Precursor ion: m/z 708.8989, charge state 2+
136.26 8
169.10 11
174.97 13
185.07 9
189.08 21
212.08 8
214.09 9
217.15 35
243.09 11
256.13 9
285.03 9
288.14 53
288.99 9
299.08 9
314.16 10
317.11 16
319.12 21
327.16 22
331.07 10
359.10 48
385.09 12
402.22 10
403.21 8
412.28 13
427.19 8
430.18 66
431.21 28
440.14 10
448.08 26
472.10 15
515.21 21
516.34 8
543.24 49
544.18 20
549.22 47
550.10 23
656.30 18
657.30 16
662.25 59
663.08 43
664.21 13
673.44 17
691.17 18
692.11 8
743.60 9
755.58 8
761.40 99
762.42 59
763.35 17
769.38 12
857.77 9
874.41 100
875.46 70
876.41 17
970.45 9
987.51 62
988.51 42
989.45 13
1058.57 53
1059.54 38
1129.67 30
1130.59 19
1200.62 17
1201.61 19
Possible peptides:
- CLAAALIVLTESGR | 99%
PTMs: none
Formula: C61H109N17O19S
Cleavages seen: 11 of 13
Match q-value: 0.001
Observed mass: 1415.783 Da
Order taken from the database: C1-L2, S12-G13
Peak identities: y1 174.97 | a2 189.08 | y2-18 214.09 | b2 217.15 | b3 288.14 | y3 319.12 | a4 331.07 | b4 359.10 | a5 402.22 | b5 430.18 | y4 448.08 | a6 515.21 | b6 543.24 | b6 isotope 544.18 | y5 549.22 | y5 isotope 550.10 | b7 656.30 | y6 662.25 | b8 755.58 | y7 761.40 | y7 isotope 762.42 | y8 874.41 | y8 isotope 875.46 | y9 987.51 | y9 isotope 988.51 | y10 1058.57 | y10 isotope 1059.54 | y11 1129.67 | y11 isotope 1130.59 | y12 1200.62

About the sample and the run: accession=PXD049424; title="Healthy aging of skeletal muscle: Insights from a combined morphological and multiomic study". The sample is from Homo sapiens. Proteolytic enzyme: trypsin. Instrument: Orbitrap Fusion Lumos, HCD. MS2 resolution: low (0.5 m/z tolerance).